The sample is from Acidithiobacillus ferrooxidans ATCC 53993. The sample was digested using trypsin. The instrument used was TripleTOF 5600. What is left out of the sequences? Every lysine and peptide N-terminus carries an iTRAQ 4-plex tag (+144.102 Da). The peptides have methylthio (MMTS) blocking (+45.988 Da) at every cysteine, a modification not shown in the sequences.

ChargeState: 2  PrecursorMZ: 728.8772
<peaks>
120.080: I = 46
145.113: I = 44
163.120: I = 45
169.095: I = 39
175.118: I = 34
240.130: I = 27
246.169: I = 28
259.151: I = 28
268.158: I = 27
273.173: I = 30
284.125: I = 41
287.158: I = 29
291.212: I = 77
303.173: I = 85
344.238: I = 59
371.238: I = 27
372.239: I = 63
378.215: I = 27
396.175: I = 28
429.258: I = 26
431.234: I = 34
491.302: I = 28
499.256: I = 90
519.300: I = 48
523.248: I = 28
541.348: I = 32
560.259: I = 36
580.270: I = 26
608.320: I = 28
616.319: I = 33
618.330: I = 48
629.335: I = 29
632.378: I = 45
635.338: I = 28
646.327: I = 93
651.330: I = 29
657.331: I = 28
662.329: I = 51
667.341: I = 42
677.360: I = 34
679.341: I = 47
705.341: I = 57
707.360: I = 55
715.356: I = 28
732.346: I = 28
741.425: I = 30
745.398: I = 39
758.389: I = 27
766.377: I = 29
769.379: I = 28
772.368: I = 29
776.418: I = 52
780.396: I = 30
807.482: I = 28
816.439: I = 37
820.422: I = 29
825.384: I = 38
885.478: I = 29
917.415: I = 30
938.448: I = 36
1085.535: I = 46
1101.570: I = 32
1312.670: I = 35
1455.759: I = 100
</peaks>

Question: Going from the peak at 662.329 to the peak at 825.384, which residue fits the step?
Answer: The two peaks differ by 163.055; this matches tyrosine (Y), residue mass 163.063.

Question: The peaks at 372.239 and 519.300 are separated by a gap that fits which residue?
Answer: They sit 147.061 apart, and that matches phenylalanine (F) (residue mass 147.068).

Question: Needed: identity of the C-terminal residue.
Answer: Arginine [R].

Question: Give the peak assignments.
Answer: 120.080 imm(F), 175.118 y1, 259.151 b2, 303.173 y2, 344.238 a3, 372.239 b3, 519.300 b4, 632.378 b5, 662.329 y5, 825.384 y6, 1085.535 y8

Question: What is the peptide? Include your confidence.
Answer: GGIFLYPFDQR - 99%